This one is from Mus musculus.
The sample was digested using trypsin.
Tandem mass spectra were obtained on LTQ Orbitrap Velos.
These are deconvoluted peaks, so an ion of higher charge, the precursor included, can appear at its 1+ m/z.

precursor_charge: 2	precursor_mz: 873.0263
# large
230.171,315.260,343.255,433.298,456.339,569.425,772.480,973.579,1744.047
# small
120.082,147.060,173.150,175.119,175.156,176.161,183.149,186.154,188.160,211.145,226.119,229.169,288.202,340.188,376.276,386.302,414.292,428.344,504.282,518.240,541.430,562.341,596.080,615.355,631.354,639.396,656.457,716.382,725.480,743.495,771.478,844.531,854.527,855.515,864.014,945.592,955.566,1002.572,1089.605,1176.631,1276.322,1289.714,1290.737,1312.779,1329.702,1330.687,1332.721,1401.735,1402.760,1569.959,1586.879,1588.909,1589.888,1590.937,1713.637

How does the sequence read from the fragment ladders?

The precursor at m/z 873.0263, charge 2+, has a neutral mass of 1744.038 Da.

y series read C-terminus first; origin at water plus a proton (19.018):
y1 376.276: +357.258 = K(+229.16)
y2 433.298: +57.022 = G
y3 562.341: +129.043 = E
y5 772.480: +210.139 = a gap consistent with L/I + P
y7 1002.572: +230.092 = a gap consistent with E + T, or M + V
y8 1089.605: +87.033 = S
y9 1176.631: +87.026 = S
y10 1289.714: +113.083 = L/I
Last y -> MH+ (whole peptide): 455.33 = tentatively L/I + L/I, after taking off the terminal +229.16

b series read N-terminus first; origin at a proton (1.007):
b1 343.255: +342.248 = L/I with the terminal +229.16
b2 456.339: +113.084 = L/I
b3 569.425: +113.086 = L/I
b4 656.457: +87.032 = S
b5 743.495: +87.038 = S
b7 973.579: +230.084 = a gap consistent with E + T

That gives [TMT6plex]-LLLSS[gap 230.084][gap 210.139]EGK[TMT6plex]; these steps do not settle the rest. Each L may be isoleucine.

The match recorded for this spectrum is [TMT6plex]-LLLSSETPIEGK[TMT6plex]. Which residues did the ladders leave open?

230.084: ET, 230.090 by calculation
210.139: PI, 210.137 by calculation
Total: 1744.039 Da calculated, 1744.038 Da from the precursor.

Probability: 99%
Peaks accounted for:
internal PI-CO: 183.15
internal PI: 211.15
intact tag: 230.17
a1: 315.26
internal PIE: 340.19
b1: 343.26
y1: 376.28
a2: 428.34
y2: 433.30
b2: 456.34
a3: 541.43
y3: 562.34
b3: 569.43
b4: 656.46
b5-H2O: 725.48
b5: 743.50
y5: 772.48
b6-H2O: 854.53
y6-H2O: 855.52
prec-H2O++: 864.01
b7-H2O: 955.57
b7: 973.58
y7: 1002.57
y8: 1089.61
y9: 1176.63
y10: 1289.71